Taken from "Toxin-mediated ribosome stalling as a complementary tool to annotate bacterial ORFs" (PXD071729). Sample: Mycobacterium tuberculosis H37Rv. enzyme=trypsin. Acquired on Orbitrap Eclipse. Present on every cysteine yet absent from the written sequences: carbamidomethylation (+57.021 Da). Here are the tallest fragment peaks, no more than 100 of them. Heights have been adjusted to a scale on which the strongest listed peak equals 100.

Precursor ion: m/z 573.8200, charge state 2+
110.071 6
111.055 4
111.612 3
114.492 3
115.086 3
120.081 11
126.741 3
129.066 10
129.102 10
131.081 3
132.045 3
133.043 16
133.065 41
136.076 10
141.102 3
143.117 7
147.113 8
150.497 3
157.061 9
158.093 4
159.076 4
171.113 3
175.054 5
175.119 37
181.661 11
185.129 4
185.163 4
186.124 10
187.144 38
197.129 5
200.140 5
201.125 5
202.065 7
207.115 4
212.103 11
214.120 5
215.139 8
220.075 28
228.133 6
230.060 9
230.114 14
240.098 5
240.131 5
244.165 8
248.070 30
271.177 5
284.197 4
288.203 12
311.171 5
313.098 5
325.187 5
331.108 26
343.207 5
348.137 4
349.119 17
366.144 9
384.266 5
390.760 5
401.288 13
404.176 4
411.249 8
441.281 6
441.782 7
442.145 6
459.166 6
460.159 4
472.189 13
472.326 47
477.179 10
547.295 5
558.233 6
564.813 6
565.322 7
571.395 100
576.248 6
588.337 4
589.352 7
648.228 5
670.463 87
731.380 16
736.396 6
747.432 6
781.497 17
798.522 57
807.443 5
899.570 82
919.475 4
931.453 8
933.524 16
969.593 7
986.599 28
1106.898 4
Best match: CSTQVVALLR (0.99)
Molecular formula: C48H87N15O15S
Monoisotopic mass: 1145.6227 Da
Cleavages seen: 9 of 9
Ions assigned:
  571.395 y5
  670.463 y6
  899.570 y8
  798.522 y7
  472.326 y4
  175.119 y1
  248.070 b2
  220.075 a2
  986.599 y9
  331.108 b3-H2O
  781.497 y7-NH3
  349.119 b3
  133.043 a1
  230.114 int TQ
  401.288 y3
  288.203 y2
  212.103 int TQ-H2O
  477.179 b4
  230.060 b2-H2O
  143.117 int VA-CO
  558.233 b5-H2O
  576.248 b5
  564.813 precursor-H2O 2+
  459.166 b4-H2O
  441.281 y8-H2O 2+
  228.133 int QV
  200.140 int QV-CO
  271.177 y2-NH3
  384.266 y3-NH3
  185.129 int AL
  284.197 int VAL
  158.093 y1-NH3
  171.113 int VA